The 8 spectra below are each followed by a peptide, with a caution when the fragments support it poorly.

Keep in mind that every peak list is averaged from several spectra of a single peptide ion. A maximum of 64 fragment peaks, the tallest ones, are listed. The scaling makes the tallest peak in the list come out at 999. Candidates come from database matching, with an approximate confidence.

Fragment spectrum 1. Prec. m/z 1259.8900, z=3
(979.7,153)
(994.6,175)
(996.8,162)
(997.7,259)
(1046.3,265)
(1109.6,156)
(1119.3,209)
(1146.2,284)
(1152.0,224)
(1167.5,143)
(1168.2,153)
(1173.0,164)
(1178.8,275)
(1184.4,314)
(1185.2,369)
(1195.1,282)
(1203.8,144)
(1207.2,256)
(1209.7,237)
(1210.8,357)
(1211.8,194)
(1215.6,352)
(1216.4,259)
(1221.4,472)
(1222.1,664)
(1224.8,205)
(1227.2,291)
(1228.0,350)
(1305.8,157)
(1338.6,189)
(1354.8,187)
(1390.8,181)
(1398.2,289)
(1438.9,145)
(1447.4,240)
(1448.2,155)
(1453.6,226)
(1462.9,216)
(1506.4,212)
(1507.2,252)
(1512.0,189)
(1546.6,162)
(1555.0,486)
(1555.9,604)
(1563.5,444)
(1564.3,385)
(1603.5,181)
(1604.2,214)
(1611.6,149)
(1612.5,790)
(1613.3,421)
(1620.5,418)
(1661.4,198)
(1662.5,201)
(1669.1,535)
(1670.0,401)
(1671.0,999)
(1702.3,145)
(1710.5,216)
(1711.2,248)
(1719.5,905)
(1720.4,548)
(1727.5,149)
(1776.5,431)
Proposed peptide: NLLTLNSENALEMMIDQNS(+79.97)IDNDDSNIHQHMK - high
Chemical formula: C151H246N45O60PS3
Peaks accounted for: {"994.6": "y8", "1109.6": "y9 +D", "1338.6": "y11 +ND", "1453.6": "y12 +D", "1046.3": "y17²⁺", "1168.2": "y19²⁺ +MI", "1354.8": "y22²⁺ +LEM", "1447.4": "y24²⁺ +NA", "1512.0": "y25²⁺ +E", "1555.0": "y26²⁺ +S", "1612.5": "y27²⁺ +N", "1669.1": "y28²⁺ +L", "1719.5": "y29²⁺ +T", "1222.1": "y31³⁺ +LL", "1305.8": "y22-H3PO4²⁺", "1398.2": "y24-H3PO4²⁺", "1462.9": "y25-H3PO4²⁺", "1506.4": "y26-H3PO4²⁺", "1184.4": "y30³⁺ or y20-H3PO4²⁺"}

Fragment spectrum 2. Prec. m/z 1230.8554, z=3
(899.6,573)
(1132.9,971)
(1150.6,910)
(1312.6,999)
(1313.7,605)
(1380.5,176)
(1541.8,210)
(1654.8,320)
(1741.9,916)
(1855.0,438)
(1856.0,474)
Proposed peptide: NYS(+79.97)NNNHNNNNDNNILSNDLYSYFNNYLTK - low; else NY(+79.97)SNNNHNNNNDNNILSNDLYSYFNNYLTK - very low
Peaks accounted for, taking the likeliest candidate: {"899.6": "y7", "1312.6": "y10 +YSY", "1654.8": "y13 +NDL", "1741.9": "y14 +S", "1855.0": "y15 +L", "1380.5": "b11", "1313.7": "y10 13C", "1856.0": "y15 13C"}

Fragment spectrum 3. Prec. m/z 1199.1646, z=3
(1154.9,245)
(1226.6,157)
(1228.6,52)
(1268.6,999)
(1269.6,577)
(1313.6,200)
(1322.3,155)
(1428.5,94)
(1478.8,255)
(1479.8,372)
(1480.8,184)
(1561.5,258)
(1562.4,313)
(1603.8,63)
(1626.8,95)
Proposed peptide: NFNVYDNC(+57.02)KIPIFNFNS(+79.97)DSYC(+57.02)NYMNSFK - low; else NFNVYDNC(+57.02)KIPIFNFNSDS(+79.97)YC(+57.02)NYMNSFK - very low; else NFNVYDNC(+57.02)KIPIFNFNSDSYC(+57.02)NYMNS(+79.97)FK - very low
Peaks accounted for, taking the likeliest candidate: {"1226.6": "y9", "1313.6": "y10 +S", "1428.5": "y11 +D", "1479.8": "y23²⁺", "1268.6": "b10", "1478.8": "b12 +PI", "1561.5": "y24²⁺ or y25-H3PO4²⁺", "1269.6": "b10 13C"}

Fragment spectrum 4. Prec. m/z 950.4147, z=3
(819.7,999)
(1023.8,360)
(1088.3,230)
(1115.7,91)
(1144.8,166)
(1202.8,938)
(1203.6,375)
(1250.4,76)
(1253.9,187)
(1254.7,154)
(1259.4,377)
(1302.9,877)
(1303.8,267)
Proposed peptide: NMSLTQENIT(+79.97)PQNEKDTYNESANK - moderate; else NMSLT(+79.97)QENITPQNEKDTYNESANK - very low; else NMS(+79.97)LTQENITPQNEKDTYNESANK - very low; else NMSLTQENITPQNEKDTYNES(+79.97)ANK - very low
Peaks accounted for, taking the likeliest candidate: {"819.7": "y14²⁺", "1023.8": "y17²⁺ +NIT(+79.97)", "1088.3": "y18²⁺ +E", "1202.8": "y20²⁺ +TQ", "1302.9": "y22²⁺ +SL", "1253.9": "y22-H3PO4²⁺", "1259.4": "y21²⁺ or b21²⁺"}

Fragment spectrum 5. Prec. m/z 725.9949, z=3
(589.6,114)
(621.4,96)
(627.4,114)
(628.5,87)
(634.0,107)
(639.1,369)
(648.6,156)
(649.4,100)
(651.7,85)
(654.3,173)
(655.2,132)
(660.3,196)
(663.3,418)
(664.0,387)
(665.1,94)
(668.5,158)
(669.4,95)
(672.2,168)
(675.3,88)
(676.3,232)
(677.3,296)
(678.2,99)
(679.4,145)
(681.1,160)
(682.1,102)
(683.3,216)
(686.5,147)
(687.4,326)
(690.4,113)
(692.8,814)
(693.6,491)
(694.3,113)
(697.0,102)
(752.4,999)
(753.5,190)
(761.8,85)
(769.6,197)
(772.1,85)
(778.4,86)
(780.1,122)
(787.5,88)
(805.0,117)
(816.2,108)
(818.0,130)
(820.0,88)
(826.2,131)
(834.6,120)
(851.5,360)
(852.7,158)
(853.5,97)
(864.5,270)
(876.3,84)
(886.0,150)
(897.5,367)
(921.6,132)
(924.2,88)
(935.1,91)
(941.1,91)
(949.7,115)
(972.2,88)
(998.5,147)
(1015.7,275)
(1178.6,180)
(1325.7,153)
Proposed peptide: GLSS(+79.97)PVSNVEQFVIDDMMK - moderate; else GLS(+79.97)SPVSNVEQFVIDDMMK - very low
Peaks accounted for, taking the likeliest candidate: {"752.4": "y6", "851.5": "y7 +V", "998.5": "y8 +F", "1178.6": "b11", "1325.7": "b12 +F", "663.3": "b12²⁺", "1015.7": "b18²⁺", "941.1": "b17-H2O²⁺", "769.6": "b14²⁺ or y13-H2O²⁺", "693.6": "precursor-H3PO4³⁺", "753.5": "y6 13C"}

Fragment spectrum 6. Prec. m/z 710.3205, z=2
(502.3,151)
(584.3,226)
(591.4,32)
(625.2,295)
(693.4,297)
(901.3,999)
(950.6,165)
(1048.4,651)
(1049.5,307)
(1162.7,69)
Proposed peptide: GNSLFGM(+15.99)LT(+79.97)LDR - high
Chemical formula: C57H95N16O22PS
Peaks accounted for: {"584.3": "y4", "901.3": "y7 +GM(+15.99)L", "1048.4": "y8 +F", "625.2": "y10²⁺ +SL", "950.6": "y8-H3PO4", "502.3": "b5-NH3", "1049.5": "y8 13C"}

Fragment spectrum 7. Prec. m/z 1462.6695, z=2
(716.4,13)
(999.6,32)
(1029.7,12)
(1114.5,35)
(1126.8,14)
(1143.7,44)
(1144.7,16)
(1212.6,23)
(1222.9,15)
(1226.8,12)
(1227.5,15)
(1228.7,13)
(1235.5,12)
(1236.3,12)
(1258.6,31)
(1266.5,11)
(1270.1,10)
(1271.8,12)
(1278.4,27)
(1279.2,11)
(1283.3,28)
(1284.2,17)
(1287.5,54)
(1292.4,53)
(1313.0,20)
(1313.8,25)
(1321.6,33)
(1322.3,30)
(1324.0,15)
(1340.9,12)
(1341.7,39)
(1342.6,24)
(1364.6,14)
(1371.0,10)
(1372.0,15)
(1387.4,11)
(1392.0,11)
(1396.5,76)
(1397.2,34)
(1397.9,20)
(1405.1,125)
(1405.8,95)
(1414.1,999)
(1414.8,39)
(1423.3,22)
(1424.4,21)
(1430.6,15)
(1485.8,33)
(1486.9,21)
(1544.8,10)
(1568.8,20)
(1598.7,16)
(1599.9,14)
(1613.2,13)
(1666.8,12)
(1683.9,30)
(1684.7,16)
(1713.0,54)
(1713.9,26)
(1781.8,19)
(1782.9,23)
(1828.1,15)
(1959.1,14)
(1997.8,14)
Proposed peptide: ALS(+79.97)ESFNHMDNINLDNSILNNMIPK - moderate; else ALSES(+79.97)FNHMDNINLDNSILNNMIPK - very low
Peaks accounted for, taking the likeliest candidate: {"716.4": "y6", "1029.7": "y9 +SIL", "1143.7": "y10 +N", "1258.6": "y11 +D", "1485.8": "y13 +NL", "1713.0": "y15 +NI", "1287.5": "y22²⁺", "1212.6": "b10", "1666.8": "b14", "1781.8": "b15 +D", "1321.6": "y23-H3PO4²⁺", "999.6": "b9-H3PO4", "1114.5": "b10-H3PO4", "1341.7": "b12-H3PO4", "1568.8": "b14-H3PO4", "1683.9": "b15-H3PO4", "1292.4": "b23-H3PO4²⁺", "1414.1": "precursor-H3PO4²⁺", "1144.7": "y10 13C", "1342.6": "b12-H3PO4 13C", "1486.9": "y13 13C", "1684.7": "b15-H3PO4 13C", "1713.9": "y15 13C", "1782.9": "b15 13C"}

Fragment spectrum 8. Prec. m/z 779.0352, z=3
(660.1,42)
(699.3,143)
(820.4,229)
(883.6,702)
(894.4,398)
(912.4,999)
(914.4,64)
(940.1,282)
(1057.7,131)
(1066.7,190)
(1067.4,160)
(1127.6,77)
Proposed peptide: NDNLLQTISQNQQDNNYQGK - low
Peaks accounted for: {"883.6": "y15²⁺", "940.1": "y16²⁺ +L", "912.4": "b8", "1127.6": "b10 +SQ", "1066.7": "b18²⁺", "820.4": "y7-H2O", "894.4": "b8-H2O", "1057.7": "b18-H2O²⁺"}

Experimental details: organism=Plasmodium falciparum. Dissociation method: CID. Fragment m/z values are accurate only to about 0.5.